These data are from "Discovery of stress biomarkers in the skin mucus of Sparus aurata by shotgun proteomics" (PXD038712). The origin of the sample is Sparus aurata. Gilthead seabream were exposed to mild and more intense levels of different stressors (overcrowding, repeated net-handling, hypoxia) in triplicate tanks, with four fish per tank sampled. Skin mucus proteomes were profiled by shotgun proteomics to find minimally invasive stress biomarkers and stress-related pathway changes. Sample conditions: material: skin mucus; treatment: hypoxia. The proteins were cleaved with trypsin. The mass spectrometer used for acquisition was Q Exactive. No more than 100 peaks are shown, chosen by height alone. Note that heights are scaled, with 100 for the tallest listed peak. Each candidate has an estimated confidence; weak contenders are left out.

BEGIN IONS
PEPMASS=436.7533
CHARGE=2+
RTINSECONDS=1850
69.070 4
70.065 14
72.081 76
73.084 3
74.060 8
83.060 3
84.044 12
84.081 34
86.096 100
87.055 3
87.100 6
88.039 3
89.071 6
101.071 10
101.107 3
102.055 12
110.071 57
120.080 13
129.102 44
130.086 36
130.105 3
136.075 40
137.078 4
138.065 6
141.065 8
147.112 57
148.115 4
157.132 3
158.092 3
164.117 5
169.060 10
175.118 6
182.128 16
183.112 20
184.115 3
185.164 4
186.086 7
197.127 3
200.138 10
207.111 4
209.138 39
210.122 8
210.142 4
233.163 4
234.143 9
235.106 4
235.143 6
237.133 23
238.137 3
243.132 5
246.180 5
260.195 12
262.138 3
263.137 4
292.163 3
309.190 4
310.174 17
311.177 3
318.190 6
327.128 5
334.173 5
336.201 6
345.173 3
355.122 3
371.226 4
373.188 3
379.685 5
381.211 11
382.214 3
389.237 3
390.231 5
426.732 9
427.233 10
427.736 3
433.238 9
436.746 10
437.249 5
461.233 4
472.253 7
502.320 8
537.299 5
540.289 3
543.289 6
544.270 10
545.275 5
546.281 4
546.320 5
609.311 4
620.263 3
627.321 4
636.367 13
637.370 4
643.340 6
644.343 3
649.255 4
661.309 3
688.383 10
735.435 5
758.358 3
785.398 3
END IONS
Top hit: HVVFGSVK
Conf.: 0.99
Chemical formula: C41H65N11O10 | Calculated monoisotopic mass: 871.4916 Da | Error: +0.5 ppm | Intensity explained: 45% | Bond coverage: 7 of 7 | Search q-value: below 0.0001 | Taxon: Sparus aurata | Measured neutral mass: 871.492 Da | Order not fixed by the main ion series: none
Annotated peaks: 72.081 (immonium V) | 73.084 (immonium V isotope) | 84.081 (immonium K-NH3) | 101.107 (immonium K) | 110.071 (immonium H) | 120.080 (immonium F) | 129.102 (y1-H2O) | 130.086 (y1-NH3) | 130.105 (y1-H2O isotope) | 147.112 (y1) | 148.115 (y1 isotope) | 209.138 (a2) | 210.142 (a2 isotope) | 237.133 (b2) | 238.137 (b2 isotope) | 246.180 (y2) | 310.174 (y6-NH3++) | 318.190 (b3-H2O) | 336.201 (b3) | 390.231 (y4) | 537.299 (y5) | 540.289 (b5) | 609.311 (b6-H2O) | 627.321 (b6) | 636.367 (y6) | 637.370 (y6 isotope) | 735.435 (y7)